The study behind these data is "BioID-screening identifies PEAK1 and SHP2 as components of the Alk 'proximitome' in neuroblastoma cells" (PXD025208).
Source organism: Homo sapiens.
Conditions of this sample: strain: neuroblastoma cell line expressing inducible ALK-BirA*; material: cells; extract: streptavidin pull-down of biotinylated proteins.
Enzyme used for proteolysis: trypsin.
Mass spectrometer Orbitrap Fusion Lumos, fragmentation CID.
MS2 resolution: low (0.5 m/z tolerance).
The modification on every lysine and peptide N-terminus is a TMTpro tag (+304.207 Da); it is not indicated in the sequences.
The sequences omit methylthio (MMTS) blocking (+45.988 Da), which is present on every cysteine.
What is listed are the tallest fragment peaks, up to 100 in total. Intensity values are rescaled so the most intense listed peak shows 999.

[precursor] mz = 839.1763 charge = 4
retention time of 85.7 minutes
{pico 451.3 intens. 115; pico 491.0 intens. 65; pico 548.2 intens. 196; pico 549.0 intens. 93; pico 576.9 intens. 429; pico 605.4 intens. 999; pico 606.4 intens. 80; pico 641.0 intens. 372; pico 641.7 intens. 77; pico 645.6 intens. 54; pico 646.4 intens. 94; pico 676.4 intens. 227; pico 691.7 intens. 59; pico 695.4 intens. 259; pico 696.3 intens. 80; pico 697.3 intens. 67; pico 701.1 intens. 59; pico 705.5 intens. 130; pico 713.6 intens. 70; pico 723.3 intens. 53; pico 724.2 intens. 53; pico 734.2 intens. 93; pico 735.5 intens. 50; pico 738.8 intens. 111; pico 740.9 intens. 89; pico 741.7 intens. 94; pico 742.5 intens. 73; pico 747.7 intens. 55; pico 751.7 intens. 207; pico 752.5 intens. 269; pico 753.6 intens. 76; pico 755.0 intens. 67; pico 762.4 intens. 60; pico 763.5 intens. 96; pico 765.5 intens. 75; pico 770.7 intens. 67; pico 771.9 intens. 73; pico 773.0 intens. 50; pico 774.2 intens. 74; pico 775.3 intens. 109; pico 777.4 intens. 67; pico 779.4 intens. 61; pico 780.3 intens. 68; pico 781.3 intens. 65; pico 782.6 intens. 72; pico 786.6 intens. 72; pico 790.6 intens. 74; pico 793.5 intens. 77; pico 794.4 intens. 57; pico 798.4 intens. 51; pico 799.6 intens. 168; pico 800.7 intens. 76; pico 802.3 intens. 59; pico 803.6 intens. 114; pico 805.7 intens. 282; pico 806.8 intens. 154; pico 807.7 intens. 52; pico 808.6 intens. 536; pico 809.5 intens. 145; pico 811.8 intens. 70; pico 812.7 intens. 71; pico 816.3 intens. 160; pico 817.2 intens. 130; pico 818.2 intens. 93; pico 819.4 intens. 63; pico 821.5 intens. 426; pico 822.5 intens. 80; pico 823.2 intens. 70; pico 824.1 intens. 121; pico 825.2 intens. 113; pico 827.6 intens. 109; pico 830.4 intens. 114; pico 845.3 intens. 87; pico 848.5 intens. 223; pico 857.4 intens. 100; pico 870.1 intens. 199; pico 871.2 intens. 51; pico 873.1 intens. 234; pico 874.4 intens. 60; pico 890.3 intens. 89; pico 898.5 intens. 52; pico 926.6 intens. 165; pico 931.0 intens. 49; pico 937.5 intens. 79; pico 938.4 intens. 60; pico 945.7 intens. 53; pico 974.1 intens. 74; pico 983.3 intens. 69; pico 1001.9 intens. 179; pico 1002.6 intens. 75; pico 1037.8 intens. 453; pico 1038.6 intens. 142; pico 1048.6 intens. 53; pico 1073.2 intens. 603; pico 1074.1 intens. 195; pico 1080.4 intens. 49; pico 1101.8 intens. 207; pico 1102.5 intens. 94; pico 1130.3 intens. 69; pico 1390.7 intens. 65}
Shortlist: {"DIQEEELEVLLEEEAAGGDEDREK": "99%"}
PTMs: only the fixed ones; Calculated monoisotopic mass: 3352.6655 Da; Precursor error: +3.2 ppm; Intensity explained: 39%; Backbone bonds with an ion: 10 of 23; Protein match: Unconventional myosin-IXb (MYO9B, Q13459); Species: Homo sapiens; Measured neutral mass: 3352.676 Da
Peak assignments: 451.3 is y1 +K | 576.9 is y7^2+ | 605.4 is y8^2+ +G | 641.0 is y9^2+ +A | 676.4 is y10^2+ +A | 740.9 is y11^2+ +E | 805.7 is y12^2+ +E | 870.1 is y13^2+ +E | 926.6 is y14^2+ +L | 1048.6 is b6 | 808.6 is b11^2+ | 873.1 is b12^2+ +E | 1001.9 is b14^2+ +EE | 1037.8 is b15^2+ +A | 1073.2 is b16^2+ +A | 1101.8 is b17^2+ +G